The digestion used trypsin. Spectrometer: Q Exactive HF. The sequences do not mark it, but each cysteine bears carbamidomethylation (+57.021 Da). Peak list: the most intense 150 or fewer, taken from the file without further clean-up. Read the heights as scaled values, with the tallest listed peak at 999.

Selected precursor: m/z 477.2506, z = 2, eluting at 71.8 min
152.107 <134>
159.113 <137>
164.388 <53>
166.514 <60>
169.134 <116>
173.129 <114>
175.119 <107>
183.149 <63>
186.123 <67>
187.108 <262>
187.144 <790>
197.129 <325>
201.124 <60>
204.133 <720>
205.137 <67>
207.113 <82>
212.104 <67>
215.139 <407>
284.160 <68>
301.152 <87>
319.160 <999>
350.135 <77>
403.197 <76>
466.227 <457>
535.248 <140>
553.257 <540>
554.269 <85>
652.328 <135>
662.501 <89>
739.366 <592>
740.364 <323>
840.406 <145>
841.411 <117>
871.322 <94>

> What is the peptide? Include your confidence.
LTSVSFN(+0.98)GK, probability 99%

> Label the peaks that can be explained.
  204.133 y2
  319.160 y3
  466.227 y4
  553.257 y5
  652.328 y6
  739.366 y7
  840.406 y8
  215.139 b2
  186.123 y2-H2O
  187.108 y2-NH3
  535.248 y5-H2O
  197.129 b2-H2O
  284.160 b3-H2O
  187.144 a2
  350.135 internal SFN(+0.98)
  205.137 y2 13C
  740.364 y7 13C
  841.411 y8 13C